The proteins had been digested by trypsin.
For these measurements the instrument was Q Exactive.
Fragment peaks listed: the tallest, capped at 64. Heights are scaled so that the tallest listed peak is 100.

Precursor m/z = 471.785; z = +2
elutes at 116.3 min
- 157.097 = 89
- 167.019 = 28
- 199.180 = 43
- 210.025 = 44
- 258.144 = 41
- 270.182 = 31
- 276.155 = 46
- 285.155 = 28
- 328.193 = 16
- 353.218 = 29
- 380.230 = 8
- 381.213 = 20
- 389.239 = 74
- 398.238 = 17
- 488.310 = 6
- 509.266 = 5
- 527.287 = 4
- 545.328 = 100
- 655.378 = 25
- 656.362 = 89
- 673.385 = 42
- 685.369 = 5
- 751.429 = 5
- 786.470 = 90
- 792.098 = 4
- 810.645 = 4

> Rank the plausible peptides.
[+43.0058]-ILQGVLEK
Estimated probability: 0.85
Next best: other (0.15)

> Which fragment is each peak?
y2+ = 276.155, y3+ = 389.239, y4+ = 488.310, y5+ = 545.328, y6+ = 673.385, y7+ = 786.470, b1+ = 157.097, b2+ = 270.182, b3+ = 398.238, y2-H2O+ = 258.144, y6-H2O+ = 655.378, y6-NH3+ = 656.362, y6-H2O++ = 328.193, b3-H2O+ = 380.230, b3-NH3+ = 381.213, internal QGV = 285.155

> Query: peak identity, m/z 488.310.
m/z 488.310, ion y4+, the last 4 residues (VLEK), charge 1+.

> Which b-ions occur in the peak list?
b1, b2 and b3.

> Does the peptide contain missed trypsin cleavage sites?
None.

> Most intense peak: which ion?
m/z: 545.328 | Ion: y5+ | Description: the last 5 residues (GVLEK), charge 1+